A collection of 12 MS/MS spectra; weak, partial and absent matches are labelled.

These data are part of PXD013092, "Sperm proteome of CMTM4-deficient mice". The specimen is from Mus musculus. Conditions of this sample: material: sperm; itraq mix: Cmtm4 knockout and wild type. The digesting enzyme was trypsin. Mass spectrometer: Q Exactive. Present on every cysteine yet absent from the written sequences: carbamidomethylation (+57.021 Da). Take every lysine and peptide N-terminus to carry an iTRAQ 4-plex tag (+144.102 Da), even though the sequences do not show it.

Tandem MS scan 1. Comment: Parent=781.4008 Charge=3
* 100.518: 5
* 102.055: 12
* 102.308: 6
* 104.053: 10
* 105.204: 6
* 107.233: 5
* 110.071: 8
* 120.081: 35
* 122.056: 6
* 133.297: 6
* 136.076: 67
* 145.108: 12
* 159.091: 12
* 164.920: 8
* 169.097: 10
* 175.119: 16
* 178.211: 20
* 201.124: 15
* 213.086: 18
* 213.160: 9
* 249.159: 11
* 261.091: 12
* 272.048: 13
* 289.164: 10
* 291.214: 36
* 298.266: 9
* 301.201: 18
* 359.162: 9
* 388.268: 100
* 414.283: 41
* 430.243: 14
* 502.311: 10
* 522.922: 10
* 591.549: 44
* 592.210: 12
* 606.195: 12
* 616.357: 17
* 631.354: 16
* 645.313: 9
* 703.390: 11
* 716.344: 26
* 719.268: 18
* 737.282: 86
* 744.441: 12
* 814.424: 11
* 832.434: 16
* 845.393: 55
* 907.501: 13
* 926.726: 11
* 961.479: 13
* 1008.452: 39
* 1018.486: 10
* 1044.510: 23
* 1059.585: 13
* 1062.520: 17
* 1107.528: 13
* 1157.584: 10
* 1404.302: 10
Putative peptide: GVIW[Oxidation]SEETLMEYLENPK
Certainty: 90%
Fragment assignments:
E immonium: 102.055
M immonium: 104.053
Y immonium: 136.076
cleaved tag: 145.108
W immonium: 159.091
VI internal: 213.160
ME internal: 261.091
y1: 291.214
b2: 301.201
y2: 388.268
b3: 414.283
y3: 502.311
b4: 616.357
y4: 631.354
b5: 703.390
y5: 744.441
b6-H2O: 814.424
b6: 832.434
y6: 907.501
b7: 961.479
b8-H2O: 1044.510
b8: 1062.520

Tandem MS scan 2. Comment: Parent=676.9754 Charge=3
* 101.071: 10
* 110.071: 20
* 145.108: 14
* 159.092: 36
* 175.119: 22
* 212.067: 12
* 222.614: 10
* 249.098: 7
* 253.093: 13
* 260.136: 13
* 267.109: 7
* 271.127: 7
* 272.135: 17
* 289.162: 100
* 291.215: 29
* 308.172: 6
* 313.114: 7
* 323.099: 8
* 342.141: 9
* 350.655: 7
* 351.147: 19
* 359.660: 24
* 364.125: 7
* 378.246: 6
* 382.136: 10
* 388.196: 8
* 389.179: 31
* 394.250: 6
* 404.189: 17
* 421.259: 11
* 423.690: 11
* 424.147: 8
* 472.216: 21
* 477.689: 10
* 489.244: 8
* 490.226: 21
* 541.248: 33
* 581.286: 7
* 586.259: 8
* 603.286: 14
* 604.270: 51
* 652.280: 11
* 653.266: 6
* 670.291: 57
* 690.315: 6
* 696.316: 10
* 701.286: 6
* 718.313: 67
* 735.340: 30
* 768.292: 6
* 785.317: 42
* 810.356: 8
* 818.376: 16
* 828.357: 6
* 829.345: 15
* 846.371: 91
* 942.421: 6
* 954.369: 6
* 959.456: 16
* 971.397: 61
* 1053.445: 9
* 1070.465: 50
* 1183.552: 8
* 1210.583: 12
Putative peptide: N[Deamidated]ETNNQIVWDEHDNR
Certainty: 99%
Fragment assignments:
Q immonium: 101.071
H immonium: 110.071
cleaved tag: 145.108
W immonium: 159.092
y1: 175.119
EH-H2O internal: 249.098
HD internal: 253.093
b1: 260.136
EH internal: 267.109
y4^2+: 271.127
y2-NH3: 272.135
y2: 289.162
DEH-H2O internal: 364.125
DEH internal: 382.136
b2: 389.179
y3: 404.189
b3-H2O: 472.216
y7-NH3^2+: 477.689
b3: 490.226
y4: 541.248
b4-H2O: 586.259
b4: 604.270
y5-H2O: 652.280
y5-NH3: 653.266
y5: 670.291
a5: 690.315
b5-NH3: 701.286
b5: 718.313
y6-NH3: 768.292
y6: 785.317
a6: 818.376
b6-H2O: 828.357
b6-NH3: 829.345
b6: 846.371
b7-NH3: 942.421
y7-NH3: 954.369
b7: 959.456
y7: 971.397
y8-NH3: 1053.445
y8: 1070.465
y9: 1183.552

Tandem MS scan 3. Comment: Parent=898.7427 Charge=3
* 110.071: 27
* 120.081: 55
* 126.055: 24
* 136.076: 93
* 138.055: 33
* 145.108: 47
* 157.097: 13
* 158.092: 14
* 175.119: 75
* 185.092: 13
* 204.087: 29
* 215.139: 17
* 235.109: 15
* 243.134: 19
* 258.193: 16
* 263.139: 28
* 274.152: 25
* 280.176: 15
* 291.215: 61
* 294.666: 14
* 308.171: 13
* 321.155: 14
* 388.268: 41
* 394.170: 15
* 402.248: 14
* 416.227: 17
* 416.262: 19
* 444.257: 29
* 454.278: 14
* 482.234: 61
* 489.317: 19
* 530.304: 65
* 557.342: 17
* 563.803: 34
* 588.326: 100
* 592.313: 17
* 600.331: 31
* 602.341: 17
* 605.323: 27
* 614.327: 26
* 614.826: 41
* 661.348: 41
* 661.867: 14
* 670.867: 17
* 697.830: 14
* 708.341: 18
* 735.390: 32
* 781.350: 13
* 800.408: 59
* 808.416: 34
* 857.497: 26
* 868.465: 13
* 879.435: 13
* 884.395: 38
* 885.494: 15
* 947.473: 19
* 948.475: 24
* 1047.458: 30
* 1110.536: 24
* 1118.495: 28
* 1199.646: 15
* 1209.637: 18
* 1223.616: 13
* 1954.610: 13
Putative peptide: LSGQMFSTGSGNTYAYGVMDSGYR isolated at M+1
Certainty: 90%
Fragment assignments:
F immonium: 120.081
Y immonium: 136.076
cleaved tag: 145.108
y1-NH3: 158.092
y1: 175.119
b1: 258.193
y2-NH3: 321.155
b3: 402.248
y4: 482.234
b4: 530.304
b5: 661.348
b6: 808.416
y8: 884.395
y9: 1047.458
y10: 1118.495

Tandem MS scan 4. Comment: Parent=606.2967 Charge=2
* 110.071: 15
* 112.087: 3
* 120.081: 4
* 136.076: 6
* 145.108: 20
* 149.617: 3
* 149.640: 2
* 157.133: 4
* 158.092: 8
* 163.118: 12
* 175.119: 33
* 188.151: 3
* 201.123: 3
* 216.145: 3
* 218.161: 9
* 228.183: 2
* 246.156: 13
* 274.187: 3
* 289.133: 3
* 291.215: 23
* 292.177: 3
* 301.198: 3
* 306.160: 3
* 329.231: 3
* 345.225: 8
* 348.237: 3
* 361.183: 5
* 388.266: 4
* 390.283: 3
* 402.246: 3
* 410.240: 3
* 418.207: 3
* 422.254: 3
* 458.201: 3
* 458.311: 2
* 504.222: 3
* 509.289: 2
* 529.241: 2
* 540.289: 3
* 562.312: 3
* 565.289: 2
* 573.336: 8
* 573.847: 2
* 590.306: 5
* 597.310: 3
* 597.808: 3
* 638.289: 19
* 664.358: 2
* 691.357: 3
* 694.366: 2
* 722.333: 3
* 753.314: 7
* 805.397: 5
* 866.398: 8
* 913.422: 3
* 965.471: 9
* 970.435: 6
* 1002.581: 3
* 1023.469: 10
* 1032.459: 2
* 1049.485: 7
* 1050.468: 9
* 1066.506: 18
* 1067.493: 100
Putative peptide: PGSGFTNTMR
Certainty: 90%
Fragment assignments:
R-NH3 immonium: 112.087
F immonium: 120.081
cleaved tag: 145.108
y1-NH3: 158.092
y1: 175.119
y2-NH3: 289.133
y2: 306.160
y4-NH3: 504.222
a5: 562.312
b5: 590.306
b6: 691.357
b7: 805.397
y8: 913.422
y9: 970.435

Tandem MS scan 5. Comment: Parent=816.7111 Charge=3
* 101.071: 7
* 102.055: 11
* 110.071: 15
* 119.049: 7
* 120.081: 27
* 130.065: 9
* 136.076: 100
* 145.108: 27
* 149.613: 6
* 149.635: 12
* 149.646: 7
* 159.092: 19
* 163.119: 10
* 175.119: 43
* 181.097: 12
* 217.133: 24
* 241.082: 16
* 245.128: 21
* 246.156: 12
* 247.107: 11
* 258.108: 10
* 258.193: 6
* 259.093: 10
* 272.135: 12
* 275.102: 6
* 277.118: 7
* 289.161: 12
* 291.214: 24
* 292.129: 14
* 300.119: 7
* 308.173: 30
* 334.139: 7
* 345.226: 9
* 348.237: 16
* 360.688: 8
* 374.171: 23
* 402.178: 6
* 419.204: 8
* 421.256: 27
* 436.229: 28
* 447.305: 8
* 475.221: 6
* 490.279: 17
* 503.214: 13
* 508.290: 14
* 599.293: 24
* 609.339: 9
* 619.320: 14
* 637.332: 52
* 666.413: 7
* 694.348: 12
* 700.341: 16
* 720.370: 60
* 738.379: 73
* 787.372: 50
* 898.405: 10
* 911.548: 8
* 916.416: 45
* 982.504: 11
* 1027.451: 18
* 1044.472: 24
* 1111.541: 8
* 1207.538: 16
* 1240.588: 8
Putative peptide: YLSETPFEEYQESTYFNR isolated at M+1
Certainty: 99%
Fragment assignments:
Q immonium: 101.071
E immonium: 102.055
F immonium: 120.081
Y immonium: 136.076
cleaved tag: 145.108
y1: 175.119
PF-CO internal: 217.133
EE-H2O internal: 241.082
PF internal: 245.128
QE internal: 258.108
EE internal: 259.093
y2-NH3: 272.135
FE internal: 277.118
y2: 289.161
YQ internal: 292.129
b1: 308.173
PFE internal: 374.171
y3-NH3: 419.204
b2: 421.256
y3: 436.229
ETPF internal: 475.221
b3-H2O: 490.279
PFEE internal: 503.214
b3: 508.290
y4: 599.293
a4: 609.339
b4-H2O: 619.320
b4: 637.332
y5: 700.341
b5-H2O: 720.370
b5: 738.379
y6: 787.372
y7-H2O: 898.405
y7: 916.416
b7: 982.504
y8-NH3: 1027.451
y8: 1044.472
b8: 1111.541
y9: 1207.538
b9: 1240.588

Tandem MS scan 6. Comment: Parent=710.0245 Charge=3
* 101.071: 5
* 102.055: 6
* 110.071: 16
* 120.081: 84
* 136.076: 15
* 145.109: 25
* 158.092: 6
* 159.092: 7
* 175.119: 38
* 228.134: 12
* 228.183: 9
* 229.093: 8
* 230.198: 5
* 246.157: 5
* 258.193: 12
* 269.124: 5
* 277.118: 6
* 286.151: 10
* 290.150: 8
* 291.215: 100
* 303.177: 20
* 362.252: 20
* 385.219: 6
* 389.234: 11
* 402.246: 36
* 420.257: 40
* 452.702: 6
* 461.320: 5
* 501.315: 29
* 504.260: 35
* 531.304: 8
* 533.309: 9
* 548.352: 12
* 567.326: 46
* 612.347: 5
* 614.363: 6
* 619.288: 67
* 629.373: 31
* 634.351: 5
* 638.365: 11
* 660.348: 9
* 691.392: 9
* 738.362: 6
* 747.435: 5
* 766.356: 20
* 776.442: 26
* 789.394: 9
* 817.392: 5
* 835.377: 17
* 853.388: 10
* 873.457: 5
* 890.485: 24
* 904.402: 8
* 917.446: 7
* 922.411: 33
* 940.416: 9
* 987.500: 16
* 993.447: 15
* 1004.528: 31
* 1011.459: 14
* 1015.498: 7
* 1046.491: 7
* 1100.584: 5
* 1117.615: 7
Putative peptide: LMN[Deamidated]DFSSALNNFQVVQR
Certainty: 99%
Fragment assignments:
Q immonium: 101.071
F immonium: 120.081
cleaved tag: 145.109
y1-NH3: 158.092
y1: 175.119
LN internal: 228.134
NN internal: 229.093
a1: 230.198
b1: 258.193
y2-NH3: 286.151
y2: 303.177
y3-NH3: 385.219
b2: 389.234
y3: 402.246
y4: 501.315
b3: 504.260
y5-NH3: 612.347
b4: 619.288
y5: 629.373
a5: 738.362
b5: 766.356
y6: 776.442
b6-H2O: 835.377
b6: 853.388
y7-NH3: 873.457
y7: 890.485
b7-H2O: 922.411
b7: 940.416
y8-NH3: 987.500
b8-H2O: 993.447
y8: 1004.528
b8: 1011.459
y9-NH3: 1100.584
y9: 1117.615

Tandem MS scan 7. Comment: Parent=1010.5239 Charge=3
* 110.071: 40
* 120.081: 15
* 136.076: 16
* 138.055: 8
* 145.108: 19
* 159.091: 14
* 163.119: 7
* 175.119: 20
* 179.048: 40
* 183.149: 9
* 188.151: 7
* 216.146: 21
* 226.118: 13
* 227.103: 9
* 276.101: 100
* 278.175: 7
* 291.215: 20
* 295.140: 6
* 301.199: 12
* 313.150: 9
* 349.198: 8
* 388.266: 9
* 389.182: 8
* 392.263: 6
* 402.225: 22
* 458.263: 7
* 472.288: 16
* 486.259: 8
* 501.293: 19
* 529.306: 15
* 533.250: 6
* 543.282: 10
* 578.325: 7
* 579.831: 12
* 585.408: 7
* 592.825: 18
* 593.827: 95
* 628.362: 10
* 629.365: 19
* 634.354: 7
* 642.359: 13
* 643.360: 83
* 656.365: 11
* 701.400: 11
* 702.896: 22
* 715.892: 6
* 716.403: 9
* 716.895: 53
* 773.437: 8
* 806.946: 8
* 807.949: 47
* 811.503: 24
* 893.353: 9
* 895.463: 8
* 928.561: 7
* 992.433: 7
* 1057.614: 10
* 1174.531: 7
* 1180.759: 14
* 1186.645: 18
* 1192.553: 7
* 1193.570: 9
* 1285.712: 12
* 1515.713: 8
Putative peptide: AWVWNTHADFADECPKPELLAIR isolated at M+2
Certainty: 60%
Fragment assignments:
H immonium: 110.071
F immonium: 120.081
cleaved tag: 145.108
W immonium: 159.091
y1: 175.119
a1: 188.151
b1: 216.146
b2: 402.225
b3: 501.293
y5: 585.408
y7: 811.503
y9: 1180.759

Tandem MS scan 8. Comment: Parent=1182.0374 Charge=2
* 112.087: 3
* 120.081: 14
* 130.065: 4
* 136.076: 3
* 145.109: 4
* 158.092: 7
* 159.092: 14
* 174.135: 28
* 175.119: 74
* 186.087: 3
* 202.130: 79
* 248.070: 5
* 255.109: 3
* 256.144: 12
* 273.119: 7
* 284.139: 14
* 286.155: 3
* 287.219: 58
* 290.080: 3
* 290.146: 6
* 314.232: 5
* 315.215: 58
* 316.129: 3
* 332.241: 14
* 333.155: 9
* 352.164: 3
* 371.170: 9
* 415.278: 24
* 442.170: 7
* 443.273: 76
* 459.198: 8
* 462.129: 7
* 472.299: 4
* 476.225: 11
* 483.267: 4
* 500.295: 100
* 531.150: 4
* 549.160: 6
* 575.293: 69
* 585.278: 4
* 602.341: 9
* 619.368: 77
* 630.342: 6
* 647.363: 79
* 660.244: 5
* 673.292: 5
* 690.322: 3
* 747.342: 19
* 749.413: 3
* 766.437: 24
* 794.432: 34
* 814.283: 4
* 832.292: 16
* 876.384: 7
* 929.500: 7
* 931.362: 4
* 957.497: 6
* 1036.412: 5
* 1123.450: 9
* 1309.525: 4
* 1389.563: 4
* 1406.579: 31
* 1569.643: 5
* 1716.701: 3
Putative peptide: GIQGFFYPWSCEGDVWDR
Certainty: 99%
Fragment assignments:
R-NH3 immonium: 112.087
F immonium: 120.081
Y immonium: 136.076
cleaved tag: 145.109
y1-NH3: 158.092
W immonium: 159.092
a1: 174.135
y1: 175.119
QG internal: 186.087
b1: 202.130
SC internal: 248.070
PW-CO internal: 256.144
y2-NH3: 273.119
PW internal: 284.139
VW internal: 286.155
a2: 287.219
CE internal: 290.080
y2: 290.146
b2: 315.215
QGF internal: 333.155
GFF internal: 352.164
PWS internal: 371.170
a3: 415.278
b3: 443.273
y3-NH3: 459.198
CEGD internal: 462.129
a4: 472.299
y3: 476.225
b4-NH3: 483.267
b4: 500.295
y4: 575.293
a5: 619.368
b5-NH3: 630.342
b5: 647.363
PWSCE internal: 660.244
y5-NH3: 673.292
y5: 690.322
y6: 747.342
a6: 766.437
b6: 794.432
y7: 876.384
a7: 929.500
b7: 957.497
y8: 1036.412
y9: 1123.450
y10: 1309.525
y11-NH3: 1389.563
y11: 1406.579
y12: 1569.643
y13: 1716.701

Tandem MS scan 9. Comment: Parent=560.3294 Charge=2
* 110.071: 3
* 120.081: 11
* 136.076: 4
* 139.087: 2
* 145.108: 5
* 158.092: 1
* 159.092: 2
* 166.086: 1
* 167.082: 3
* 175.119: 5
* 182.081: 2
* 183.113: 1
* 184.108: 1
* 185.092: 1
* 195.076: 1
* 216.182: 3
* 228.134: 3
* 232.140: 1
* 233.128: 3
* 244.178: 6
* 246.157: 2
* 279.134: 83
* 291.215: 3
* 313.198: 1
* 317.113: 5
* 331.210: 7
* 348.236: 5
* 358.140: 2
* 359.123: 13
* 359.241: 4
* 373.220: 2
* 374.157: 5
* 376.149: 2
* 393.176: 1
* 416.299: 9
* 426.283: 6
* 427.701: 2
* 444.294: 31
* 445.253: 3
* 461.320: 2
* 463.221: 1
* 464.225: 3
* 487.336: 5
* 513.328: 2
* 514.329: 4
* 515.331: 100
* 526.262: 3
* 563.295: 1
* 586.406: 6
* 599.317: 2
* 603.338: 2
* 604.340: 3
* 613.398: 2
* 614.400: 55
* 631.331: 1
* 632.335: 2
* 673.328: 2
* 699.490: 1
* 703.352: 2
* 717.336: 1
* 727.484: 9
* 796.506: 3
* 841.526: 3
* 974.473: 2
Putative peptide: VSLAVLNPY
Certainty: 99%
Fragment assignments:
Y immonium: 136.076
cleaved tag: 145.108
y1: 182.081
a1: 216.182
LN internal: 228.134
b1: 244.178
y2: 279.134
b2-H2O: 313.198
b2: 331.210
y3-NH3: 376.149
y3: 393.176
a3: 416.299
b3-H2O: 426.283
b3: 444.294
a4: 487.336
b4: 515.331
a5: 586.406
b5: 614.400
a6: 699.490
b6: 727.484
b7: 841.526

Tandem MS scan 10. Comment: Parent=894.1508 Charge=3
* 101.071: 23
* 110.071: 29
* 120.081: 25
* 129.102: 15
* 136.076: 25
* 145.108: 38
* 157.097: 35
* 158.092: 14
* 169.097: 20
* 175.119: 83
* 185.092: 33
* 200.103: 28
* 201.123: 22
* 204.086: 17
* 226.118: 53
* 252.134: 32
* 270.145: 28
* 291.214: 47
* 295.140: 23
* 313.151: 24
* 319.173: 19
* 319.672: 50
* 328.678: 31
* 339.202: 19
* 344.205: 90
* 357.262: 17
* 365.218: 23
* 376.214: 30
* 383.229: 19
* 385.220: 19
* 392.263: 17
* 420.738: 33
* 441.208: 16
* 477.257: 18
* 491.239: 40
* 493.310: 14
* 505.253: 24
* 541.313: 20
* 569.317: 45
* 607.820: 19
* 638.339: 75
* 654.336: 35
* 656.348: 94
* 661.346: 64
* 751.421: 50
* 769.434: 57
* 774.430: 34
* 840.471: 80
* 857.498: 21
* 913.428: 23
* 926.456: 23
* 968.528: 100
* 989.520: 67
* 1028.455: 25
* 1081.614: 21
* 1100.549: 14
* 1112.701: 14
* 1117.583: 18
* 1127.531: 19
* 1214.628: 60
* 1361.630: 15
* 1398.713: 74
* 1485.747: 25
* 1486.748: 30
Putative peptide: AQPQSLAQLLSPSPQSQLGICGVR isolated at M+1
Certainty: 99%
Fragment assignments:
Q immonium: 101.071
GV-CO internal: 129.102
cleaved tag: 145.108
GV internal: 157.097
y1-NH3: 158.092
y1: 175.119
SP internal: 185.092
AQ internal: 200.103
SL internal: 201.123
QP internal: 226.118
PQS-H2O internal: 295.140
PQS internal: 313.151
b2: 344.205
QPQS internal: 441.208
y4: 491.239
b4: 569.317
y11^2+: 607.820
b5-H2O: 638.339
b5: 656.348
y6: 661.346
b6-H2O: 751.421
b6: 769.434
y7: 774.430
b7: 840.471
b8: 968.528
y9: 989.520
b9: 1081.614
y10-NH3: 1100.549
y10: 1117.583
y11: 1214.628
y13: 1398.713
y14: 1485.747
y14 iso1: 1486.748

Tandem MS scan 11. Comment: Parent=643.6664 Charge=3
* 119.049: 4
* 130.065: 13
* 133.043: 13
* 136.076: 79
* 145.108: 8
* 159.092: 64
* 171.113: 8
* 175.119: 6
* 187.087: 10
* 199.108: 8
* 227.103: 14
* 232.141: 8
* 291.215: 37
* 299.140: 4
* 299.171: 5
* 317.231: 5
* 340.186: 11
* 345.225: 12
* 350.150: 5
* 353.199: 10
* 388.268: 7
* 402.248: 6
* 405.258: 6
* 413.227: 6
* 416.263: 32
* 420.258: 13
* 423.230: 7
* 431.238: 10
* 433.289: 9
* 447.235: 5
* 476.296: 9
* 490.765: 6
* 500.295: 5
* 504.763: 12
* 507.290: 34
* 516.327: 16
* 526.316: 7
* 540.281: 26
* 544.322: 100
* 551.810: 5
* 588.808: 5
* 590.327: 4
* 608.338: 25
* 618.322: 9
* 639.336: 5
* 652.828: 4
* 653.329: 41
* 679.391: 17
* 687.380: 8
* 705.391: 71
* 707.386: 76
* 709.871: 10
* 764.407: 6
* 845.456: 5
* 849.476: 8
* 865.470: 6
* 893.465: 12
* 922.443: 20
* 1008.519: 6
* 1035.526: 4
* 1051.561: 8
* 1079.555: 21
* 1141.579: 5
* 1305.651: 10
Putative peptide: SIAQYWLGCPTSEK isolated at M+1
Certainty: 99%
Fragment assignments:
C(cam) immonium: 133.043
Y immonium: 136.076
cleaved tag: 145.108
W immonium: 159.092
LG internal: 171.113
PT internal: 199.108
b1: 232.141
y1: 291.215
a2: 317.231
b2: 345.225
YW internal: 350.150
y5^2+: 353.199
a3: 388.268
y2-H2O: 402.248
b3: 416.263
y2: 420.258
y3: 507.290
a4: 516.327
b4-H2O: 526.316
b4: 544.322
y4-H2O: 590.327
y4: 608.338
a5: 679.391
y5-H2O: 687.380
y5: 705.391
b5: 707.386
a6: 865.470
b6: 893.465
y7: 922.443
y8: 1035.526

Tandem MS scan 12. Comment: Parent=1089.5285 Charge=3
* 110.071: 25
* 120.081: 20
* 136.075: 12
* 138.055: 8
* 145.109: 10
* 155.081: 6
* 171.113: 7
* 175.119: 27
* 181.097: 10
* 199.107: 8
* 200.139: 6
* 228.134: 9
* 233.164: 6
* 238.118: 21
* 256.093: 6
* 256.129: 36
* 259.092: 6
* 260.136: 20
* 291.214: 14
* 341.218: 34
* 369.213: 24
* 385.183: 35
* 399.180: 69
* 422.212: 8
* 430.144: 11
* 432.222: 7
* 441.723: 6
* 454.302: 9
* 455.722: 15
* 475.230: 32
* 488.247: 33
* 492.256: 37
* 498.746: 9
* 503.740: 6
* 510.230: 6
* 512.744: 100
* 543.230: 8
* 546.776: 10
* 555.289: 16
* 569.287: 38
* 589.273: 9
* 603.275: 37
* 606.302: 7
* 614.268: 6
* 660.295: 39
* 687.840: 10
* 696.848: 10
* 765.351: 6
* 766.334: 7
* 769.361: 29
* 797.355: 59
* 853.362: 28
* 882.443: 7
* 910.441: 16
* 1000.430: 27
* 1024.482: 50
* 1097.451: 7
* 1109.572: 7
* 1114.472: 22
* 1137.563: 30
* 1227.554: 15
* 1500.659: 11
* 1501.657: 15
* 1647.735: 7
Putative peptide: DLDN[Deamidated]GHINIPTGILFGSEINFSCNPGYR isolated at M+1
Certainty: 90%
Fragment assignments:
H immonium: 110.071
F immonium: 120.081
Y immonium: 136.075
cleaved tag: 145.109
PG internal: 155.081
GI internal: 171.113
y1: 175.119
PT-H2O internal: 181.097
PT internal: 199.107
IN-CO internal: 200.139
IN internal: 228.134
y4-NH3^2+: 238.118
PTG internal: 256.129
b1: 260.136
INI internal: 341.218
IPTG internal: 369.213
b6^2+: 399.180
GHIN internal: 422.212
b7^2+: 455.722
y4-NH3: 475.230
b3: 488.247
y4: 492.256
b8-H2O^2+: 503.740
b8^2+: 512.744
b9^2+: 569.287
y5-NH3: 589.273
b4: 603.275
y5: 606.302
b5: 660.295
b12-H2O^2+: 687.840
b12^2+: 696.848
y6: 766.334
a6: 769.361
b6: 797.355
y7: 853.362
a7: 882.443
b7: 910.441
y8: 1000.430
b8: 1024.482
y9-NH3: 1097.451
a9: 1109.572
y9: 1114.472
b9: 1137.563
y10: 1227.554
y13: 1500.659
y13 iso1: 1501.657
y14: 1647.735